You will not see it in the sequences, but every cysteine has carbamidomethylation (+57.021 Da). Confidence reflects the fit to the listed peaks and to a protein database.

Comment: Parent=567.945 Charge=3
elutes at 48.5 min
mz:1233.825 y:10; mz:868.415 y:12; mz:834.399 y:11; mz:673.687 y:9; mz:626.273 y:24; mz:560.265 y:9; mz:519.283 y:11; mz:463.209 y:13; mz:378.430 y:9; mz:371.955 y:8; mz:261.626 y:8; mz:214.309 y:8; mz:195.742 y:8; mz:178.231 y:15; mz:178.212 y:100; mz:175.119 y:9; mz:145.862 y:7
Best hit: KYGVAWEK(+114.04)YCQR - strong
Modifications: a diglycine remnant of ubiquitin on K8
Calculated mass: 1700.8093 Da
Cleavages seen: 5 of 11
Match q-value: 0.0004
Species: Homo sapiens
Matched peaks:
y4	626.273
y3	463.209
y5	868.415
b5	519.283
b7	834.399
y1	175.119

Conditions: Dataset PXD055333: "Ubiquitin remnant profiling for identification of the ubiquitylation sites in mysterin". The sample comes from Homo sapiens. Experimental condition: strain: HEK293T; material: cells; genotype: mysterin RING finger mutant (H4014N) overexpression; extract: K-ε-GG ubiquitin remnant peptide enrichment. Cleavage enzyme: trypsin. Fragmentation by HCD; spectra measured on Orbitrap Fusion Lumos.